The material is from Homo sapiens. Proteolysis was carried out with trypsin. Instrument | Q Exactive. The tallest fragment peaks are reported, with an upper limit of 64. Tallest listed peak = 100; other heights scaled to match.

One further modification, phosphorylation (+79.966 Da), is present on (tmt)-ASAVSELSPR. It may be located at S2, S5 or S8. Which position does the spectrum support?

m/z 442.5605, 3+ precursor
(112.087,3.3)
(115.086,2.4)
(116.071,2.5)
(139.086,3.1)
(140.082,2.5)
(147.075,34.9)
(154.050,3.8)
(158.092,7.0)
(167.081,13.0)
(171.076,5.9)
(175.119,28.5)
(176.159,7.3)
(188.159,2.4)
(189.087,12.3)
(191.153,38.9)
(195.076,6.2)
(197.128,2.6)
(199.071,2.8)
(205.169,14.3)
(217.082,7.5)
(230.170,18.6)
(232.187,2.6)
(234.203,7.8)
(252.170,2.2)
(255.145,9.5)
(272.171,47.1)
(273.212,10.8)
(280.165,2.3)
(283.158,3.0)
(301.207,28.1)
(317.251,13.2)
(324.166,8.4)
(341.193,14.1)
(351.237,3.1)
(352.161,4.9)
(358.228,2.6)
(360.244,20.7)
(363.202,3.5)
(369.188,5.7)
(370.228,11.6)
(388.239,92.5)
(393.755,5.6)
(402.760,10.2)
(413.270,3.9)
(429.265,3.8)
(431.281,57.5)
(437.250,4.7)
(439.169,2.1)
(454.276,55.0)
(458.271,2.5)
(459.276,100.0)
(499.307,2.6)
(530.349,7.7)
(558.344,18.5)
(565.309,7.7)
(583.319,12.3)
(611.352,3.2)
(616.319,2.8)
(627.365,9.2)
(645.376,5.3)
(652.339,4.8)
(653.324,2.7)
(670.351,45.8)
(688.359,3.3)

Localized to S8: (tmt)-ASAVSELS(ph)PR. S8, not S5, is consistent with y3 at 439.169 and b5 at 645.376. b2 at 388.239, b3 at 459.276 and b4 at 558.344: consistent with S8, not with S2.

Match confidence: 0.99
Peak labels: [(112.087, "imm R-NH3"), (158.092, "y1-NH3"), (175.119, "y1"), (189.087, "int. SE-CO"), (199.071, "int. SE-H2O"), (217.082, "int. SE"), (230.170, "intact tag"), (255.145, "y2-NH3"), (272.171, "y2"), (273.212, "a1"), (301.207, "b1"), (341.193, "y3-H3PO4"), (360.244, "a2"), (370.228, "b2-H2O"), (388.239, "b2"), (431.281, "a3"), (439.169, "y3"), (454.276, "y4-H3PO4"), (459.276, "b3"), (530.349, "a4"), (558.344, "b4"), (583.319, "y5-H3PO4"), (627.365, "b5-H2O"), (645.376, "b5"), (670.351, "y6-H3PO4")]